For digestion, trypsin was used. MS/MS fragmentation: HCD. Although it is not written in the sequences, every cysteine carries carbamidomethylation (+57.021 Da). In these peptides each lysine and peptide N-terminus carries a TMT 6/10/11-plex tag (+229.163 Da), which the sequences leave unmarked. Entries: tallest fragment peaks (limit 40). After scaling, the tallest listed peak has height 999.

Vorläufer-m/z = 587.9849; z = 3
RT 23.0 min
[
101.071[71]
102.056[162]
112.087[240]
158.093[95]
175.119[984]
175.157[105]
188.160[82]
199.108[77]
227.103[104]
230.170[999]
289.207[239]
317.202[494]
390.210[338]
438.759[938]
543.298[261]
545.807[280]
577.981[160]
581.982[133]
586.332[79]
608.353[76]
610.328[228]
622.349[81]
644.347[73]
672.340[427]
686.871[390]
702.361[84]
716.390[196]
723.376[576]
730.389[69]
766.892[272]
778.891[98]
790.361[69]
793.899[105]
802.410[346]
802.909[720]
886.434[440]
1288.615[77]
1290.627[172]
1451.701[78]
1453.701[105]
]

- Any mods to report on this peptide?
  No modifications to list.

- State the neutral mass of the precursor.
  1760.933 Da, found by subtracting 1.00728 from the m/z and multiplying the difference by 3.

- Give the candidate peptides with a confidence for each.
  SPEEVDKESQR
Confidence: almost certain

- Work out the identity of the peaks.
  - intact tag, 230.170
- y1+, 175.119
- y5++, 438.759
- y10++, 723.376
- b1+, 317.202
- b6+, 886.434
- b4+, 672.340
- b8++, 686.871
- y3+, 390.210
- y7++, 545.807
- b3+, 543.298
- Imm-R-NH3, 112.087
- a1+, 289.207
- y8++, 610.328
- Imm-E, 102.056
- parent-H2O+++, 581.982
- internal PE, 227.103
- y1-NH3+, 158.093
- b7++, 622.349
- internal PE-CO, 199.108
- a4+, 644.347
- Imm-Q, 101.071
- b9++, 730.389

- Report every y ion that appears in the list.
  y1, y3, y5, y7, y8 and y10.

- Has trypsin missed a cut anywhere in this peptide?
  Yes: after K7 (1 in all).

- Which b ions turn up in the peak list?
  b1, b3, b4, b6, b7, b8 and b9.